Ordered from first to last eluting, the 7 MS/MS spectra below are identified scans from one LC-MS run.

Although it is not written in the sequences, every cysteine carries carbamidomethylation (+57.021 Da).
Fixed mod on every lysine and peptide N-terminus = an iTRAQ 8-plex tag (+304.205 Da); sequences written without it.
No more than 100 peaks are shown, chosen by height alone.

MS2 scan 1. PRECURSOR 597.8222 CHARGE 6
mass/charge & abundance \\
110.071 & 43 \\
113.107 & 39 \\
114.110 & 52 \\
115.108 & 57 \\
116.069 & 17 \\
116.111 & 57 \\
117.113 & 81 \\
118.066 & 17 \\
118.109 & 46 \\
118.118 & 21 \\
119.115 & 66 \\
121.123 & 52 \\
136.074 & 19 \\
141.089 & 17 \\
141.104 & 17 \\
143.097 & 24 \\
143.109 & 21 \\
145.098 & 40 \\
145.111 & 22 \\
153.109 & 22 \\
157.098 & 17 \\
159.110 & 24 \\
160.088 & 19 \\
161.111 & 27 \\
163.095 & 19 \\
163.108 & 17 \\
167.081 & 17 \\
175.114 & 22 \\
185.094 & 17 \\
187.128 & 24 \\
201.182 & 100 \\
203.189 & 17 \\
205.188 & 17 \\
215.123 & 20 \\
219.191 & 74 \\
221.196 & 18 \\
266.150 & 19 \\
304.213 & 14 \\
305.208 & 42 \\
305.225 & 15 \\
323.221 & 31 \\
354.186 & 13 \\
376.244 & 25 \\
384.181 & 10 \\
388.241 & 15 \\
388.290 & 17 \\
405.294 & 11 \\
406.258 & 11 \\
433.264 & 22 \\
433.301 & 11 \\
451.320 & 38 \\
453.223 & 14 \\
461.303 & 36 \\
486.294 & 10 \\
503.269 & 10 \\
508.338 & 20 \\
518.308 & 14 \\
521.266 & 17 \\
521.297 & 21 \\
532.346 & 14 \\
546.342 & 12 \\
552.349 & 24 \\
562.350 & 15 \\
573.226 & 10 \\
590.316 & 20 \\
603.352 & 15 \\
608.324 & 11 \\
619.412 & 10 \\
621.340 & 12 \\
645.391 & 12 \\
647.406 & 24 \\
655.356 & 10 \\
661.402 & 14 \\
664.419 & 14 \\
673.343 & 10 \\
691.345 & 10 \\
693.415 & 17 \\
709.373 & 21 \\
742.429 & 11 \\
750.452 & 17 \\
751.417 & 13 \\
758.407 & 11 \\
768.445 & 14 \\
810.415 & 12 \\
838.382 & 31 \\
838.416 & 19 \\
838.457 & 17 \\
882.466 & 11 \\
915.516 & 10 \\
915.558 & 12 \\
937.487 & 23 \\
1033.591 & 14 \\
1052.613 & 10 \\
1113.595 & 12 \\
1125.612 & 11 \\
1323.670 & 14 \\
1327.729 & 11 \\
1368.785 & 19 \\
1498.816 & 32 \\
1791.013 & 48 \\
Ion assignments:
451.32: y1
768.45: y4
406.26: b1
521.30: b2
608.32: b3
709.37: b4
838.42: b5
937.49: b6
1498.82: b8
751.42: y4-NH3
1033.59: y7-H2O
503.27: b2-H2O
590.32: b3-H2O
810.42: a5
113.11: reporter ion
114.11: reporter ion
115.11: reporter ion
116.11: reporter ion
117.11: reporter ion
118.11: reporter ion
118.12: reporter ion
119.12: reporter ion
Suggested sequence: TDSTEVKEPSVSETKPSVSETK
Probability: 90%
PTMs: only the fixed ones; Elemental formula: C126[13C]28H261N37[15N]4O54; Theoretical neutral mass: 3580.9758 Da; Mass error: -24.1 ppm; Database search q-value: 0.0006; From protein: Uncharacterized protein (Ahy_B03g062802, A0A444ZVR5); Protein's organism: Arachis hypogaea; Residues the ladder does not order: K7-E8, P9-V18, S19-T21

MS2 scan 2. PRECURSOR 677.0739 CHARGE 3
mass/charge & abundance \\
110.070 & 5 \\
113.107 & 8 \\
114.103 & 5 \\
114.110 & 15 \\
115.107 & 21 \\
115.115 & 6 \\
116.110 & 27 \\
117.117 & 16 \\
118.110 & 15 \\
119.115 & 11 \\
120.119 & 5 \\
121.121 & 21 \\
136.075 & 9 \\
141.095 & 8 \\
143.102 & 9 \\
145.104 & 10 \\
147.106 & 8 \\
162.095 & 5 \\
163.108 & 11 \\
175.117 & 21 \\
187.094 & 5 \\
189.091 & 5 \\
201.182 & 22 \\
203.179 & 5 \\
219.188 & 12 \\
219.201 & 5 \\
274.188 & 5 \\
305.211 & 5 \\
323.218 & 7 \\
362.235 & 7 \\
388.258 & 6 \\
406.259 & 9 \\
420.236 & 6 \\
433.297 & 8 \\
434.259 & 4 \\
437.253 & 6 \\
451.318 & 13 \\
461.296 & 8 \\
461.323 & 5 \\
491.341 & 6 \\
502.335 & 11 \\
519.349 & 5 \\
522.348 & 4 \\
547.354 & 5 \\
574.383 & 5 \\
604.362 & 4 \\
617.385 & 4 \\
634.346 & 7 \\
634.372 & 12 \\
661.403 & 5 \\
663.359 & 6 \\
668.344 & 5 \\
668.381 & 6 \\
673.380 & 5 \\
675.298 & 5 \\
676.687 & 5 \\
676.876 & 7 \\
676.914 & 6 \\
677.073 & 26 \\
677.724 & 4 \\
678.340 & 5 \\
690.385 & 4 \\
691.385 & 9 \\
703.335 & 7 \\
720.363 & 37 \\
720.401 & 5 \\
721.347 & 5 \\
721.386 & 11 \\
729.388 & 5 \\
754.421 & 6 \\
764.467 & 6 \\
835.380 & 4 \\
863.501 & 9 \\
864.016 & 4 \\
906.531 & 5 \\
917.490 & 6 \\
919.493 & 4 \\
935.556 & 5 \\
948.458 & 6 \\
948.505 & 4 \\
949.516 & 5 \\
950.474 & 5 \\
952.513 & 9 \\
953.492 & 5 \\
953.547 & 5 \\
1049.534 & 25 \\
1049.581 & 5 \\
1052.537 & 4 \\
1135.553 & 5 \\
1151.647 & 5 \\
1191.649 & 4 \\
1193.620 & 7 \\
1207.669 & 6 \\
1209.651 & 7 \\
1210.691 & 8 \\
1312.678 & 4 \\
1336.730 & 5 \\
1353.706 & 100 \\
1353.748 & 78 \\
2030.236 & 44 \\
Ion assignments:
175.12: y1
502.34: y4
754.42: y6
952.51: y8
362.24: b1
461.30: b2
574.38: b3
764.47: b9++
110.07: immonium H
305.21: whole tag
113.11: reporter ion
114.10: reporter ion
114.11: reporter ion
115.11: reporter ion
115.12: reporter ion
116.11: reporter ion
117.12: reporter ion
118.11: reporter ion
119.12: reporter ion
120.12: reporter ion
121.12: reporter ion
Suggested sequence: GVLAKPTHDTIIR
Probability: 90%
PTMs: only the fixed ones; Elemental formula: C77[13C]14H157N25[15N]2O24; Theoretical neutral mass: 2028.2305 Da; Mass error: -15.1 ppm; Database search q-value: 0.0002; Residues the ladder does not order: A4-K5, P6-T7, H8-D9, T10-I12

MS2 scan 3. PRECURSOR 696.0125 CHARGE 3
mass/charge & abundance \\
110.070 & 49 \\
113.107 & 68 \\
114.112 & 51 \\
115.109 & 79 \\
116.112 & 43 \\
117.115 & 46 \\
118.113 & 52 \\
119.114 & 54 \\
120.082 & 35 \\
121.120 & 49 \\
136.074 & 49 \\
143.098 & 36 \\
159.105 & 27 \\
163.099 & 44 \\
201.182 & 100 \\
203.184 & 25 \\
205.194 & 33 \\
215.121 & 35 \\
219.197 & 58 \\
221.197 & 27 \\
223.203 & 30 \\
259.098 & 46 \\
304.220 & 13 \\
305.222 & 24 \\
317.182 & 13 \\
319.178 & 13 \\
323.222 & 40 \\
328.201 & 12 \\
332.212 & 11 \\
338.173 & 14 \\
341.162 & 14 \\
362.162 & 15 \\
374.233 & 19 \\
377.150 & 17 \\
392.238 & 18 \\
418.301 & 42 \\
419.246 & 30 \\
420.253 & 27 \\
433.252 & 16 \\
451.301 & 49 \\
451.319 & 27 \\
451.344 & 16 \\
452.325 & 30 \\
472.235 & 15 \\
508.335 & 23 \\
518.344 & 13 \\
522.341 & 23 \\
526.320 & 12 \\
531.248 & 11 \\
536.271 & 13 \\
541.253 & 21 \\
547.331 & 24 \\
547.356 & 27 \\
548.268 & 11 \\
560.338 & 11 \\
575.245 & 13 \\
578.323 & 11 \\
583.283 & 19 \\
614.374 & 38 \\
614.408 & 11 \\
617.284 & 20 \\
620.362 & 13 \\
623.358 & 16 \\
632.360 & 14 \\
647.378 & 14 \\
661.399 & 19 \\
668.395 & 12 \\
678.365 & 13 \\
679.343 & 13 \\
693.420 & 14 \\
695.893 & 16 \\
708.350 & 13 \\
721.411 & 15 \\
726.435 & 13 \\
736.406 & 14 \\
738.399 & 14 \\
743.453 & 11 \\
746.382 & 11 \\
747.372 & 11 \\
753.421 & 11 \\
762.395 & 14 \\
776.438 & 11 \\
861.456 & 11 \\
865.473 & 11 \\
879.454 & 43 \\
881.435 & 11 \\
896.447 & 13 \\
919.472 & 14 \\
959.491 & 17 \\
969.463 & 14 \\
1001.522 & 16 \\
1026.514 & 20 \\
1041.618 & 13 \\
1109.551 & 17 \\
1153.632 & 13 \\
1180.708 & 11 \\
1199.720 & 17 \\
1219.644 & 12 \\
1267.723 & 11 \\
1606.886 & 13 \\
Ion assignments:
451.32: y1
614.37: y2
959.49: y5
418.30: b1
547.33: b2
879.45: b5
861.46: b5-H2O
136.07: immonium Y
113.11: reporter ion
114.11: reporter ion
115.11: reporter ion
116.11: reporter ion
117.12: reporter ion
118.11: reporter ion
119.11: reporter ion
121.12: reporter ion
Suggested sequence: LEMSNM[Oxidation]TSEEYK
Probability: 90%
PTMs: oxidation on M6; Elemental formula: C74[13C]14H144N20[15N]2O31S2; Theoretical neutral mass: 2085.0220 Da; Mass error: -3.0 ppm; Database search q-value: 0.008; Residues the ladder does not order: M3-N5, M6-T7, S8-E10

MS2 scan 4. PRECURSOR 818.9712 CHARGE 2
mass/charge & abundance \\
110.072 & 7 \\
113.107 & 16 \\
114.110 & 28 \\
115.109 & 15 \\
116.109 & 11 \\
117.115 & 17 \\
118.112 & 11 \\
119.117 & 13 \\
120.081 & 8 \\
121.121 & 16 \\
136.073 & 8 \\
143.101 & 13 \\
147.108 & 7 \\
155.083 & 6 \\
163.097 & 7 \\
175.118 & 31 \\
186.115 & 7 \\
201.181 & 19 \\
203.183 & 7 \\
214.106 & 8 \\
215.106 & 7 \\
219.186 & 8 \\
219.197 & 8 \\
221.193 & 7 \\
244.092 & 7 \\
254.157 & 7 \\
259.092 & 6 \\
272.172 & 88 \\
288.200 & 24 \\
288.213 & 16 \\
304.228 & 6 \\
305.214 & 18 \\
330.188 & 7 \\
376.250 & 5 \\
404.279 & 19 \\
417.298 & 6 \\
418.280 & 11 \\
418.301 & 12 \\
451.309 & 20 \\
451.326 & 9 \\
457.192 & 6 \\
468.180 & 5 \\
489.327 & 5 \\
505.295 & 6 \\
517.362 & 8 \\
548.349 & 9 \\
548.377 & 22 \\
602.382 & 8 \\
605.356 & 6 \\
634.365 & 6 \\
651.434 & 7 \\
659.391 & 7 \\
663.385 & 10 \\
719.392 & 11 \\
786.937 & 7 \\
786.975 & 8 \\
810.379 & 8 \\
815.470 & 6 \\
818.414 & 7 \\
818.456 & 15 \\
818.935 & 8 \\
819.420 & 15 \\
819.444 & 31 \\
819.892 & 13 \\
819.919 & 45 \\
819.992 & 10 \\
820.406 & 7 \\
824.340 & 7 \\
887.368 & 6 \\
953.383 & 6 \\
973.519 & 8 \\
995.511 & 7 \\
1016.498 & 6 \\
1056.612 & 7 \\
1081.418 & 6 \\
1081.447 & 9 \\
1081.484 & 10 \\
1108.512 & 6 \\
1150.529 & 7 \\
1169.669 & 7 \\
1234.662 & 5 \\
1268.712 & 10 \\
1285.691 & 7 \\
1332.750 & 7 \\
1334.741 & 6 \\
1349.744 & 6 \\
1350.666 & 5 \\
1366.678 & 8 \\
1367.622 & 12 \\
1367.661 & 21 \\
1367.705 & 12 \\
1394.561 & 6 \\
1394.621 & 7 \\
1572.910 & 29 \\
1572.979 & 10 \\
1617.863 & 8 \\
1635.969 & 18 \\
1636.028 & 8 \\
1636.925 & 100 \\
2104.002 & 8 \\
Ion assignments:
175.12: y1
288.20: y2
815.47: y7
973.52: y9
404.28: b1
517.36: b2
1349.74: b10
1636.93: parent
113.11: reporter ion
114.11: reporter ion
115.11: reporter ion
116.11: reporter ion
117.12: reporter ion
118.11: reporter ion
119.12: reporter ion
121.12: reporter ion
Suggested sequence: VLM[Oxidation]SAPLTTDLR
Probability: 90%
PTMs: oxidation on M3; Elemental formula: C64[13C]7H125N18[15N]O22S; Theoretical neutral mass: 1635.9172 Da; Mass error: +6.5 ppm; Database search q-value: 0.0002; From protein: Putative L24 ribosomal protein (Ahy_Scaffold1g107000, B4UWB3); Protein's organism: Arachis hypogaea; Residues the ladder does not order: S4-A5, P6-D10

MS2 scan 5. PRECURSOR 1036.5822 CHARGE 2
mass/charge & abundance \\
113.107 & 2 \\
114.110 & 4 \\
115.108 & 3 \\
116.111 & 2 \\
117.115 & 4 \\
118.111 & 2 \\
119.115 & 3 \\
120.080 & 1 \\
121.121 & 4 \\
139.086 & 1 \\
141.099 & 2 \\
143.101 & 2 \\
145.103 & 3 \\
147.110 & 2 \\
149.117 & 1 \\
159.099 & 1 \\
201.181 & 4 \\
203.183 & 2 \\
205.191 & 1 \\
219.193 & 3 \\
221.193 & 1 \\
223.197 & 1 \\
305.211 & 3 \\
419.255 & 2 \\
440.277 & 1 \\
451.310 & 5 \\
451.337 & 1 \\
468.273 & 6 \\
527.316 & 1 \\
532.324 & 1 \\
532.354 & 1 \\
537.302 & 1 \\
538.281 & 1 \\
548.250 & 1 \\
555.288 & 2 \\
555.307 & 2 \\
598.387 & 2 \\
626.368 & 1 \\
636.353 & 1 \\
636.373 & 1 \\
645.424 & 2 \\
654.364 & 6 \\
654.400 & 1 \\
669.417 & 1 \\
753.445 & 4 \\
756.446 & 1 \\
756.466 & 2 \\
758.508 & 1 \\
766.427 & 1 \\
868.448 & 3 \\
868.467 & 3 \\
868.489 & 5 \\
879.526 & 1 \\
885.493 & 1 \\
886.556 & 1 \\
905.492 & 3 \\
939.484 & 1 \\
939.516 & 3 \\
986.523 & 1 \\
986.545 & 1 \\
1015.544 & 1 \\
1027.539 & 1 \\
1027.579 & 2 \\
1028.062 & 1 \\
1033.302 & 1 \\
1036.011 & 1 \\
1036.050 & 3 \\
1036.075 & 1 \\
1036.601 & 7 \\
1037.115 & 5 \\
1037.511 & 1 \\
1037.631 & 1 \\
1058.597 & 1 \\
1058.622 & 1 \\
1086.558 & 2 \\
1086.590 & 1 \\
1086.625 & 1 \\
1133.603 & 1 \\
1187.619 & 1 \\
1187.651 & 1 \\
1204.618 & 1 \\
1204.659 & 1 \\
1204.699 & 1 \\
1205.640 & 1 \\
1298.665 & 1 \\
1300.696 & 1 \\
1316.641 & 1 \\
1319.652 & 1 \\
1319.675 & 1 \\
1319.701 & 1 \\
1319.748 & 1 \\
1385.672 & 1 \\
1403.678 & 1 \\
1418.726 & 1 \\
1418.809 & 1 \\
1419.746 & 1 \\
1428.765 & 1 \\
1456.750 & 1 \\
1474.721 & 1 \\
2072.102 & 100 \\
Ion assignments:
451.31: y1
598.39: y2
669.42: y3
756.47: y4
885.49: y5
986.55: y6
1133.60: y7
1204.66: y8
1319.68: y9
1418.73: y10
468.27: b1
555.31: b2
654.36: b3
753.45: b4
868.47: b5
939.52: b6
1086.56: b7
1187.62: b8
1316.64: b9
1403.68: b10
1474.72: b11
537.30: b2-H2O
636.35: b3-H2O
1298.67: b9-H2O
1385.67: b10-H2O
440.28: a1
527.32: a2
626.37: a3
1027.54: parent-H2O++
1028.06: parent-NH3++
2072.10: parent
305.21: whole tag
113.11: reporter ion
114.11: reporter ion
115.11: reporter ion
116.11: reporter ion
117.12: reporter ion
118.11: reporter ion
119.12: reporter ion
121.12: reporter ion
Suggested sequence: YSVVDAFTESAFK
Probability: 99%
PTMs: only the fixed ones; Elemental formula: C82[13C]14H146N20[15N]2O28; Theoretical neutral mass: 2071.1087 Da; Mass error: +19.8 ppm; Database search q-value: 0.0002; Residues the ladder does not order: none

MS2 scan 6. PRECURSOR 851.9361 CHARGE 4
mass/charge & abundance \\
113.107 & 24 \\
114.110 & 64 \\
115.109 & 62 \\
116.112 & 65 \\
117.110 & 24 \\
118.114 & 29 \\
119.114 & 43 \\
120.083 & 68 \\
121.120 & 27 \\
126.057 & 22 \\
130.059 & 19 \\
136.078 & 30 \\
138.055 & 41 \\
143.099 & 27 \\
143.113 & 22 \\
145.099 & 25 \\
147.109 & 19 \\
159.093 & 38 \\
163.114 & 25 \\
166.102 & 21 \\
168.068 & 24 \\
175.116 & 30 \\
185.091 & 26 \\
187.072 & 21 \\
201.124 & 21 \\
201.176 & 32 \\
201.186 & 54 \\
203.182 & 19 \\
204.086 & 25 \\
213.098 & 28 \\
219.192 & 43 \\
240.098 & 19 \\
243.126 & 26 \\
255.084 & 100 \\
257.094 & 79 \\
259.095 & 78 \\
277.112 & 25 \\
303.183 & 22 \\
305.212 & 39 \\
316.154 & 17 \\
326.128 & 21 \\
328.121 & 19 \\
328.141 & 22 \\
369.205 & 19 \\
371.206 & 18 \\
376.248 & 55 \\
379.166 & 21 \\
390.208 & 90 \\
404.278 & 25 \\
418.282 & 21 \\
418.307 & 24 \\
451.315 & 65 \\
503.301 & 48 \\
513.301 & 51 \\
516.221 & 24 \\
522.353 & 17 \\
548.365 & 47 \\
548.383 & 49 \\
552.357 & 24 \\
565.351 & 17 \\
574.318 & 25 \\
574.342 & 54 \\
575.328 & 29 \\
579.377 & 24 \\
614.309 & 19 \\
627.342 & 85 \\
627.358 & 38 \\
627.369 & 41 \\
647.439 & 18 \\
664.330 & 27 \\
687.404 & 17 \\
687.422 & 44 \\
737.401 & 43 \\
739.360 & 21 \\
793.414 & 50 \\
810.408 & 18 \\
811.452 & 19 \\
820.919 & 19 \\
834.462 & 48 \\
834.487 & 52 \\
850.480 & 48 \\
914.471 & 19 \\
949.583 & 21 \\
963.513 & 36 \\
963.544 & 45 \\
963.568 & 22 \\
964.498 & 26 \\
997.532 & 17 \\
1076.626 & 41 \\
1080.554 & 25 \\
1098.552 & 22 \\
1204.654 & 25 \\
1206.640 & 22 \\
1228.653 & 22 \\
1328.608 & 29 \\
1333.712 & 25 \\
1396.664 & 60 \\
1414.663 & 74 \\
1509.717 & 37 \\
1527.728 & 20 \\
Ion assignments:
175.12: y1
303.18: y2
390.21: y3
503.30: y4
574.34: y5
687.42: y6
834.49: y7
963.51: y8
1076.63: y9
1204.65: y10
1333.71: y11
376.25: b1
513.30: b2
627.36: b3
811.45: b5
997.53: b6
1098.55: b7
664.33: b10++
1414.66: b11
1527.73: b12
820.92: b13++
737.40: y13-H2O++
793.41: b5-H2O
1080.55: b7-H2O
1396.66: b11-H2O
1509.72: b12-H2O
159.09: immonium W
305.21: whole tag
113.11: reporter ion
114.11: reporter ion
115.11: reporter ion
116.11: reporter ion
117.11: reporter ion
118.11: reporter ion
119.11: reporter ion
121.12: reporter ion
Suggested sequence: AHNPSWTGGDSILADSGTEQLEFIALSQR
Probability: 99%
PTMs: only the fixed ones; Elemental formula: C141[13C]7H230N41[15N]O50; Theoretical neutral mass: 3403.6951 Da; Mass error: +5.9 ppm; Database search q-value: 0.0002; Residues the ladder does not order: P4-S5, G8-D10, A14-T18

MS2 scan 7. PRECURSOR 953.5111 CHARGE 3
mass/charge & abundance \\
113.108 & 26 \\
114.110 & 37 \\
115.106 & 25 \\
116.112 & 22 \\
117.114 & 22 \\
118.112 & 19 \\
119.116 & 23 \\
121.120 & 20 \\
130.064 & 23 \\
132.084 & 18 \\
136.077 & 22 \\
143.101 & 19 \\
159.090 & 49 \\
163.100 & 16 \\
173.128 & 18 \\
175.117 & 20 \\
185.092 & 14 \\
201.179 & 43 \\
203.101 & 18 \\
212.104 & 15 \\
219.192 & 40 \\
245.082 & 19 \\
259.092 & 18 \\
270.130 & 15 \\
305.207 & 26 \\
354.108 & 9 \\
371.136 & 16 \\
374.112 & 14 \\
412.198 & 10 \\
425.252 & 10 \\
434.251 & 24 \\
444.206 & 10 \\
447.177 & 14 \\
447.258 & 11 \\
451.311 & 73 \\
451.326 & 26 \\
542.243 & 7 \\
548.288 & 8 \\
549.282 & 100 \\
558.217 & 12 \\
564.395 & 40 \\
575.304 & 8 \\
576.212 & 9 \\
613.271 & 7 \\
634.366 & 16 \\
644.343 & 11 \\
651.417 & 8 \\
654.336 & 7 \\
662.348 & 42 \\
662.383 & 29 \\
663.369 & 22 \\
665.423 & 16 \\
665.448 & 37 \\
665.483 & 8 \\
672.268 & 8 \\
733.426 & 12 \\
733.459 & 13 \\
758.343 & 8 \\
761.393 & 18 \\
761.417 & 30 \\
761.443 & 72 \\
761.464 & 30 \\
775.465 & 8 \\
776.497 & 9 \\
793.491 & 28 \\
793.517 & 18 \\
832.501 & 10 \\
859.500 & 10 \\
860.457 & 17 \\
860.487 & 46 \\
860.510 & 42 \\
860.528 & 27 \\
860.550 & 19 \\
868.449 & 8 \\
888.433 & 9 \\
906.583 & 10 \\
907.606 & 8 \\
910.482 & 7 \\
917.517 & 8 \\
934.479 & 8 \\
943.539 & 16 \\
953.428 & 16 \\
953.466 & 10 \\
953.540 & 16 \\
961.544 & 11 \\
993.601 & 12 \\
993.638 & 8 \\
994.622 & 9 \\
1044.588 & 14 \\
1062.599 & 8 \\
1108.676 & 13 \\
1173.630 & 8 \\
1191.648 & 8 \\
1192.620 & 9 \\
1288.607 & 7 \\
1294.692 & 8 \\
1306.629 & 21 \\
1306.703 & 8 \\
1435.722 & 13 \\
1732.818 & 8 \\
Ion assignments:
451.31: y1
564.40: y2
665.45: y3
793.52: y4
906.58: y5
993.64: y6
434.25: b1
549.28: b2
761.44: b4
860.51: b5
961.54: b6
1062.60: b7
1191.65: b8
1435.72: b10
776.50: y4-NH3
644.34: b3-H2O
943.54: b6-H2O
1044.59: b7-H2O
1173.63: b8-H2O
1732.82: b12-H2O
634.37: a3
444.21: int(DSIQ)
159.09: immonium W
113.11: reporter ion
114.11: reporter ion
115.11: reporter ion
116.11: reporter ion
117.11: reporter ion
118.11: reporter ion
119.12: reporter ion
121.12: reporter ion
Suggested sequence: EDIVVTTEDEEWDSIQTLK
Probability: 99%
PTMs: only the fixed ones; Elemental formula: C111[13C]14H200N28[15N]2O45; Theoretical neutral mass: 2857.4694 Da; Mass error: +14.7 ppm; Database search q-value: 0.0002; Residues the ladder does not order: I3-V4, D9-E10, E11-D13

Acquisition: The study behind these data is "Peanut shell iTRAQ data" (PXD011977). organism=Arachis hypogaea. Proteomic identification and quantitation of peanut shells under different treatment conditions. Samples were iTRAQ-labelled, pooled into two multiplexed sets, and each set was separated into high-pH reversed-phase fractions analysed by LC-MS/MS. Recorded for this sample: run type: fraction series; material: shell; extract: high-pH reversed-phase peptide fraction; itraq channels: mixed treatment conditions. The sample was digested using trypsin. Instrument | TripleTOF 5600.